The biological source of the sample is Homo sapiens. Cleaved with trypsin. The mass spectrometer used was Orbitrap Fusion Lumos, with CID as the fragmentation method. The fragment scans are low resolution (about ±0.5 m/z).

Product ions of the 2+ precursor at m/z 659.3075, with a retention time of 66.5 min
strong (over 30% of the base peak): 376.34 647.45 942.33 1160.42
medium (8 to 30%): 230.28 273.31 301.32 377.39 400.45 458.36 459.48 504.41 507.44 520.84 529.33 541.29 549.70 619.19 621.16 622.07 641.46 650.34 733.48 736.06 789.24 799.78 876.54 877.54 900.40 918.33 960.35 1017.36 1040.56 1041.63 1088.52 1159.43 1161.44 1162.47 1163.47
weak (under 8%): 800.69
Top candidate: [TMT6plex]-AVEC[Methylthio]C[Methylthio]DK[TMT6plex]
Assignment confidence: 90%
Modifications: a TMT 6/10/11-plex tag on the N-terminus, methylthio (MMTS) blocking on C4, methylthio (MMTS) blocking on C5 and a TMT 6/10/11-plex tag on K7; Formula: C47[13C]8H94N10[15N]2O16S4; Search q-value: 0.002; Species: Homo sapiens; Residues the ladder does not order: C4-D6
Ion assignments:
376.34  y1
942.33  b6
918.33  y5
529.33  b3
301.32  b1
400.45  b2
789.24  y4
650.34  precursor-H2O 2+
1017.36  y6
273.31  a1
900.40  y5-H2O
377.39  y1 iso1